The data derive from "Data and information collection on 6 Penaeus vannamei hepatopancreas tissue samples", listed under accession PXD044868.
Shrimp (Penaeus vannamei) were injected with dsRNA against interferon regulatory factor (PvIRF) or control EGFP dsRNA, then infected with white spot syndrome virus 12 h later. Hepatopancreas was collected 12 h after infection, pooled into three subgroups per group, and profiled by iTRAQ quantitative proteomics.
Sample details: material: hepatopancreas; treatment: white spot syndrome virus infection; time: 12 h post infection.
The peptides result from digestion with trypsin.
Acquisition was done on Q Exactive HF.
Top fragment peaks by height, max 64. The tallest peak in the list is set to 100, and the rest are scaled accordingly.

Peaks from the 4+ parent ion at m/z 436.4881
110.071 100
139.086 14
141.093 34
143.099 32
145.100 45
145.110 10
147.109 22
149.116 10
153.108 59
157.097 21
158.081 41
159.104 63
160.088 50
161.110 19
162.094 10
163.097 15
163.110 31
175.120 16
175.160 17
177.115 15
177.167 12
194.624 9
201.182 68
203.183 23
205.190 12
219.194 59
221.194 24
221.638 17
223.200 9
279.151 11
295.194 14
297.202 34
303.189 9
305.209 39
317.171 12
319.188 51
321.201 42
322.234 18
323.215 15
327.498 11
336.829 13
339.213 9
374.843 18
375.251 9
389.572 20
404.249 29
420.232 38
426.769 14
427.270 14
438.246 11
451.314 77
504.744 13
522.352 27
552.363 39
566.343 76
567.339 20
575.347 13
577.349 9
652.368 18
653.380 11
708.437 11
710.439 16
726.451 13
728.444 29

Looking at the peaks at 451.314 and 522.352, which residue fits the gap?
The peaks are 71.038 apart, matching alanine (A) with residue mass 71.037.

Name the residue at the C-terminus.
K (lysine).

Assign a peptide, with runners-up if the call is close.
[+304.2054]-HDANEHNVAK[+304.2054]
Confidence: 0.98
Next best: none

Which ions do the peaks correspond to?
y1 (451.31), y2 (522.35), b1^2 (221.64), b2^2 (279.15), b6^2 (504.74), b6^3 (336.83), b7^3 (374.84), imm. H (110.07), tag ion (305.21)

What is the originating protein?
NACHT domain-containing protein (C7M84_017119, A0A3R7LUR8), residues 663 to 672.

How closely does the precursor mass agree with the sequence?
theoretical_mz=436.4903; error=-5.0 ppm.

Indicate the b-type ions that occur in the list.
b1, b2, b6 and b7.

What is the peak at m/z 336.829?
The peak at m/z 336.829 is the ion b6^3, which here means the first 6 residues (HDANEH), charge 3+.